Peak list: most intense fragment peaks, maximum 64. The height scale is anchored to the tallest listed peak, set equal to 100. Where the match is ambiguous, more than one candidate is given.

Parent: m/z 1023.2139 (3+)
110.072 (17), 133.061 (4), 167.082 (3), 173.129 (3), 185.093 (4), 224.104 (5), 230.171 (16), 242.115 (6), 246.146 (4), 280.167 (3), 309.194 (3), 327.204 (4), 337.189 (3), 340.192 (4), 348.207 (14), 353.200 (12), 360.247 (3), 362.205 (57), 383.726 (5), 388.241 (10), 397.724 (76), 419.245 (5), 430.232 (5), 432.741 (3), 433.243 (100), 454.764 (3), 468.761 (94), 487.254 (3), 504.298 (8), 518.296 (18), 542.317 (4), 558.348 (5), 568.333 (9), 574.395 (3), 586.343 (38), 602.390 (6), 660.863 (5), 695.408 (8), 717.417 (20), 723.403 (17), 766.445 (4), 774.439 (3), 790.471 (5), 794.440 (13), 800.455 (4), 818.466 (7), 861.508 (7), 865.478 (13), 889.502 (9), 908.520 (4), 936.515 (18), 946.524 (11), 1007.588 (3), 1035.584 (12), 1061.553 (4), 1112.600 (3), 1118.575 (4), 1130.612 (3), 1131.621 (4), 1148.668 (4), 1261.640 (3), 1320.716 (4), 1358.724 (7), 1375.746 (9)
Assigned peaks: y1 +N (133.061) | y2 +L (246.146) | y4 +PS (430.232) | y5 +G (487.254) | y9 (1131.621) | y11 +PF (1375.746) | b2 +(+229.16)-GT (388.241) | b4 +PT (586.343) | b5 +H (723.403) | b5 2+ (362.205) | b6 +A (794.440) | b6 2+ (397.724) | b7 +A (865.478) | b7 2+ (433.243) | b8 +A (936.515) | b8 2+ (468.761) | b9 +V (1035.584) | b9 2+ (518.296) | b10 +I (1148.668) | b12 +GD (1320.716) | b12 2+ (660.863) | y11-NH3 (1358.724) | b4-H2O (568.333) | b5-H2O 2+ (353.200) | a2 (360.247) | a4 (558.348) | a5 (695.408) | a6 (766.445) | a8 (908.520) | a9 (1007.588) | internal PS-H2O (167.082) | internal PS (185.093) | internal GPS-H2O (224.104) | internal GPS (242.115) | internal PFK(+229.16) (602.390) | internal DPFK(+229.16) (717.417) | internal PFK(+229.16)DT (818.466) | internal PFK(+229.16)DTA (889.502) | imm(H) (110.072) | intact tag (230.171)
Match: (+229.16)-GTPTHAAAVIGDTVGDPFK(+229.16)DTAGPSLN
Match confidence: 99%
Close rivals: -
Modifications: a TMT 6/10/11-plex tag on the N-terminus and a TMT 6/10/11-plex tag on K19
Monoisotopic mass: 3066.6028 Da
Error: +5.6 ppm
Bonds covered: 15 of 26
Peptide ends: one end was not made by the enzyme

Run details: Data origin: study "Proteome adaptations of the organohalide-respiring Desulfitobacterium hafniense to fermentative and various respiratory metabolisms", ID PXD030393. Sample organism: Desulfitobacterium hafniense DCB-2. The digest was prepared with trypsin. The measurements used Orbitrap Fusion Lumos as the mass spectrometer and HCD for fragmentation.